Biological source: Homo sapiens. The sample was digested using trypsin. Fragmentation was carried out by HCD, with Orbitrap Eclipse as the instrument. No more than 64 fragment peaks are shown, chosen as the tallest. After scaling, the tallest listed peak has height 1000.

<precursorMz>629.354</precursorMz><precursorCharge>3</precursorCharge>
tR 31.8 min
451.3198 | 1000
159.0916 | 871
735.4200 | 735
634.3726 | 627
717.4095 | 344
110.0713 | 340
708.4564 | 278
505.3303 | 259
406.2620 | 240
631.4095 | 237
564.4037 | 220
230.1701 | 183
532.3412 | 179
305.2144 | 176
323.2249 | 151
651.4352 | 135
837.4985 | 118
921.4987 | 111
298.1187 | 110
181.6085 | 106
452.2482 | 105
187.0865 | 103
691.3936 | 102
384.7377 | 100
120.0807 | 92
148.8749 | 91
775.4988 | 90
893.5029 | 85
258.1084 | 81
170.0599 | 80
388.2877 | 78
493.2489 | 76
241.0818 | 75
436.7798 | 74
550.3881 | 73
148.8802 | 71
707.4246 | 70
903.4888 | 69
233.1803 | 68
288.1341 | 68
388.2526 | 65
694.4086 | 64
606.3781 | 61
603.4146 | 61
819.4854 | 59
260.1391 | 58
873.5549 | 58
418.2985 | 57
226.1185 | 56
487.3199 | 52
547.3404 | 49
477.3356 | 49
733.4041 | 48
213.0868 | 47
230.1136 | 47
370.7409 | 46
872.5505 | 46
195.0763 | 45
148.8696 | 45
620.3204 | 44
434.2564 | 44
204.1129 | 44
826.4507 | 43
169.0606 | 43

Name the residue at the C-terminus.
Lysine [K].

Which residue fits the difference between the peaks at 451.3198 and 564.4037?
Delta = 113.0839; match: leucine or isoleucine (L/I) (residue mass 113.0841).

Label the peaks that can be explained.
451.32 (y1); 564.40 (y2); 651.44 (y3); 708.46 (y4); 837.50 (y5); 406.26 (b1); 505.33 (b2); 634.37 (b3); 735.42 (b4); 921.50 (b5); 819.49 (y5-H2O); 487.32 (b2-H2O); 717.41 (b4-H2O); 903.49 (b5-H2O); 477.34 (a2); 606.38 (a3); 707.42 (a4); 893.50 (a5); 230.11 (internal QE-CO); 258.11 (internal QE); 260.14 (internal TW-CO); 288.13 (internal TW); 159.09 (W immonium); 305.21 (cleaved tag)

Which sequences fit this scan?
[TMTpro]-TVETWQEGSLK[TMTpro]
Reliability: near certain

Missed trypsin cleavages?
Missed sites: 0.

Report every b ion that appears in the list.
b1, b2, b3, b4 and b5.

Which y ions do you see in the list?
y1, y2, y3, y4 and y5.

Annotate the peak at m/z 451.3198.
It is y1 at m/z 451.3198: the last residue (K), charge 1+.